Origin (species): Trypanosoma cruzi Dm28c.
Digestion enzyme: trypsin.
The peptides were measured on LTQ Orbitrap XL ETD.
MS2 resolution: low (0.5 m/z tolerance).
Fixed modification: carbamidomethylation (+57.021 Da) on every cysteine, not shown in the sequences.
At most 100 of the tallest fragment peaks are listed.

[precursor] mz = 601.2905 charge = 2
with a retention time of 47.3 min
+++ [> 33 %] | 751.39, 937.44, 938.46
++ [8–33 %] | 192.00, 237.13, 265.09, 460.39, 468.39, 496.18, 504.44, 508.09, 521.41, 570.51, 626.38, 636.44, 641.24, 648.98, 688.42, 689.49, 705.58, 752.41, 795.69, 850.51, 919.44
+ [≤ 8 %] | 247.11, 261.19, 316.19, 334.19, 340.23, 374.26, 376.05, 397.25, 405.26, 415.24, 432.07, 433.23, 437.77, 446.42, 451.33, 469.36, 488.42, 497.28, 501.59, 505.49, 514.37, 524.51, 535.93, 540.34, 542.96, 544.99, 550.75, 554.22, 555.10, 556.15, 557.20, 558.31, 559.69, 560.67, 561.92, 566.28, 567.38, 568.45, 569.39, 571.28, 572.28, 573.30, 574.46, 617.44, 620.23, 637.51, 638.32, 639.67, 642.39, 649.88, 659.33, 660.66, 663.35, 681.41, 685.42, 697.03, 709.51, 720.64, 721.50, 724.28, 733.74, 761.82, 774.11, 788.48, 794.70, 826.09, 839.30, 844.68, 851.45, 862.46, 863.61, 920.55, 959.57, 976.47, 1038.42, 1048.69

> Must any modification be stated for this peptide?
No modification to report.

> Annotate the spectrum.
y2+ 261.19, y3+ 374.26, y4+ 521.41, y5+ 636.44, y6+ 751.39, y7+ 850.51, y8+ 937.44, b2+ 265.09, b4+ 451.33, b5+ 566.28, b6+ 681.41, y4-NH3+ 504.44, y8-H2O+ 919.44, y8-H2O++ 460.39, b2-H2O+ 247.11, b3-H2O+ 334.19, b6-H2O+ 663.35, a2+ 237.13, y4-NH3+ M+1 505.49, y5+ M+1 637.51, y6+ M+1 752.41, y7+ M+1 851.45, y8+ M+1 938.46

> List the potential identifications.
YTSVDDFINK
Match confidence: near certain